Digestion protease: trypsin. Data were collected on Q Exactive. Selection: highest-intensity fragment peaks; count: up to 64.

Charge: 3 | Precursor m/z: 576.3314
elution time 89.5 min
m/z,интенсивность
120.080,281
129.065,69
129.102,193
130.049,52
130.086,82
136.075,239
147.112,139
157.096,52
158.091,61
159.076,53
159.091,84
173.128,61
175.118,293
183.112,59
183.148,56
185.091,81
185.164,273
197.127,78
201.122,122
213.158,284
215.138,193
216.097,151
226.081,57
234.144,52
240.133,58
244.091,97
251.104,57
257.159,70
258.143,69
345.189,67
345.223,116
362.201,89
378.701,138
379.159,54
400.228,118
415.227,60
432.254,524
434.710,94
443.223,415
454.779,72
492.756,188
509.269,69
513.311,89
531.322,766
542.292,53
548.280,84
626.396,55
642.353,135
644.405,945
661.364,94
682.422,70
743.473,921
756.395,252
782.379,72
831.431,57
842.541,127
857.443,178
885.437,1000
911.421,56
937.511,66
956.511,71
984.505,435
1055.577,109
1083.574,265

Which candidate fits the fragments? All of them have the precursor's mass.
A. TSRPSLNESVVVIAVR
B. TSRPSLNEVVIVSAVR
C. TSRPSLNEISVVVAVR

Answer: B
Compare the matched b and y ions: 9 for A, 17 for B and 9 for C.

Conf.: 99%
Ions assigned: 175.118: y1; 345.223: y3; 432.254: y4; 531.322: y5; 644.405: y6; 743.473: y7; 842.541: y8; 345.189: b3; 642.353: b6; 756.395: b7; 378.701: b7^2; 885.437: b8; 443.223: b8^2; 984.505: b9; 492.756: b9^2; 1083.574: b10; 542.292: b10^2; 158.091: y1-NH3; 257.159: y2-NH3; 415.227: y4-NH3; 513.311: y5-H2O; 626.396: y6-H2O; 434.710: b8-NH3^2; 857.443: a8; 956.511: a9; 1055.577: a10; 157.096: int. PS-CO; 159.076: int. SA; 173.128: int. SL-CO; 183.112: int. SL-H2O; 185.091: int. PS; 185.164: int. VI-CO; 201.122: int. SL; 213.158: int. VI; 216.097: int. NE-CO; 226.081: int. NE-H2O; 240.133: int. VSA-H2O; 244.091: int. NE; 258.143: int. VSA